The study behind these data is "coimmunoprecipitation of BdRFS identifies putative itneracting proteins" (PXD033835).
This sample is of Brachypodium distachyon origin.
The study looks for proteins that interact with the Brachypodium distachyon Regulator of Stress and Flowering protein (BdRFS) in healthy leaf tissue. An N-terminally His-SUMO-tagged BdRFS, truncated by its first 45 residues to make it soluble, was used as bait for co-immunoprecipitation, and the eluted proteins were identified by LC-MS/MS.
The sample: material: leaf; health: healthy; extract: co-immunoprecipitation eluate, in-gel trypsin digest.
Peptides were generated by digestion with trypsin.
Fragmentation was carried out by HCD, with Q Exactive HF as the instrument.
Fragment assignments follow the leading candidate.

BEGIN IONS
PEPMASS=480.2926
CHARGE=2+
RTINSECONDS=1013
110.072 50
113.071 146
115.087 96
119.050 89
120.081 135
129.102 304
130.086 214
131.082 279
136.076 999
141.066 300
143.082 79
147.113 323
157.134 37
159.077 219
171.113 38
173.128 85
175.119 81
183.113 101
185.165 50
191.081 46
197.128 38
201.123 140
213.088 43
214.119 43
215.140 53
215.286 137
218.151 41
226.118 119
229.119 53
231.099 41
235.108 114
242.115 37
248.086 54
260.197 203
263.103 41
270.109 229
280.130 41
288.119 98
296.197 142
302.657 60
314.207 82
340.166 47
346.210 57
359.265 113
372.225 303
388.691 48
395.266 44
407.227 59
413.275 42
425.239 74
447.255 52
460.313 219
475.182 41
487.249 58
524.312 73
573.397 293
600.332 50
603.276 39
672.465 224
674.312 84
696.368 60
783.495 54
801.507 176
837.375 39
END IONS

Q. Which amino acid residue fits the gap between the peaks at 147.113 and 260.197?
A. The match is leucine or isoleucine (L/I): gap 113.084, residue mass 113.084.

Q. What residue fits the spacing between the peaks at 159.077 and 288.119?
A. The distance between the peaks is 129.042, which fits the residue mass of glutamate (E), 129.043.

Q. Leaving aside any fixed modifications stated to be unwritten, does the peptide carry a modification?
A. No.

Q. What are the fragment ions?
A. y1-H2O+ at 129.102, y1-NH3+ at 130.086, a2+ at 131.082, b2-H2O+ at 141.066, y1+ at 147.113, b2+ at 159.077, y2+ at 260.197, b3-H2O+ at 270.109, b3+ at 288.119, internal VLT-H2O at 296.197, internal VLT at 314.207, y3+ at 359.265, internal VLTV at 413.275, y4+ at 460.313, y5+ at 573.397, y6+ at 672.465, y7-H2O+ at 783.495, y7+ at 801.507

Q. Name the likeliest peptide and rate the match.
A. GTEVLTVIK
Confidence in the match: confident